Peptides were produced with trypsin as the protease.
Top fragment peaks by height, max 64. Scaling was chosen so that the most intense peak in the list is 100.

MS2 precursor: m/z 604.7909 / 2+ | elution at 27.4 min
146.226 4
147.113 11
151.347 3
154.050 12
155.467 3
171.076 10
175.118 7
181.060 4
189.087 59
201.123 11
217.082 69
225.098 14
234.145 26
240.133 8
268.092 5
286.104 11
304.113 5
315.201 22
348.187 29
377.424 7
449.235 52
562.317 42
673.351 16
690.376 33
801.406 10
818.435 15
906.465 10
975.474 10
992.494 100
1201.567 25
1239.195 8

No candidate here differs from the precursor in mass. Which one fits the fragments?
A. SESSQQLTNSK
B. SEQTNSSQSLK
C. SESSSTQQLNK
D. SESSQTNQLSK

Answer: A
Ion types: b and y; matched: 10 for A, 4 for B, 5 for C and 7 for D.

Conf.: 0.99
Fragment assignments: y1 (147.113) | a2 (189.087) | b2 (217.082) | y2 (234.145) | b3-H2O (286.104) | b3 (304.113) | y3 (348.187) | y4 (449.235) | y5 (562.317) | y6-NH3 (673.351) | y6 (690.376) | y7-NH3 (801.406) | y7 (818.435) | y9-NH3 (975.474) | y9 (992.494)